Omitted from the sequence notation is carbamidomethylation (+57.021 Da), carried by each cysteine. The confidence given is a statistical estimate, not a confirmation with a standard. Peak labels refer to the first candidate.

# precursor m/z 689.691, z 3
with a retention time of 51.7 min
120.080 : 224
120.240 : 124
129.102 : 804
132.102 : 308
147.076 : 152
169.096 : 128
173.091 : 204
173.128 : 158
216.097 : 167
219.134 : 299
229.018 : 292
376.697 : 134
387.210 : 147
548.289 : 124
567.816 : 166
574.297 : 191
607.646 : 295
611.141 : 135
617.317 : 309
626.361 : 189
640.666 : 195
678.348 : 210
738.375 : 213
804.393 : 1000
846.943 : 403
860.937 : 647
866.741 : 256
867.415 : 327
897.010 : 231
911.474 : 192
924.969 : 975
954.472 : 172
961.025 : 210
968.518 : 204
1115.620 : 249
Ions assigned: 132.102 is y_1 +L, 219.134 is y_2 +S, 1115.620 is y_10, 376.697 is b_6²⁺, 804.393 is b_14²⁺, 860.937 is b_15²⁺ +I, 924.969 is b_16²⁺ +Q
Top hit: KRSHENEAEALRGEIQSL (high, 90%)
Modifications: none | Formula: C85H143N29O31 | Calculated mass: 2066.0505 Da | Intensity explained: 36% | Cleavages seen: 6 of 17 | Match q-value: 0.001 | Protein match: Unconventional myosin-Va (MYO5A, Q9Y4I1) | Protein's organism: Homo sapiens

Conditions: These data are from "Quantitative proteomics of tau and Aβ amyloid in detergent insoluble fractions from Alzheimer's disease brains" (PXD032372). Species sampled: Homo sapiens. Sample conditions: material: frontal cortex; clinical group: Alzheimer's disease. enzyme=Lys-N. The mass spectrometer used was Orbitrap Eclipse, with HCD as the fragmentation method.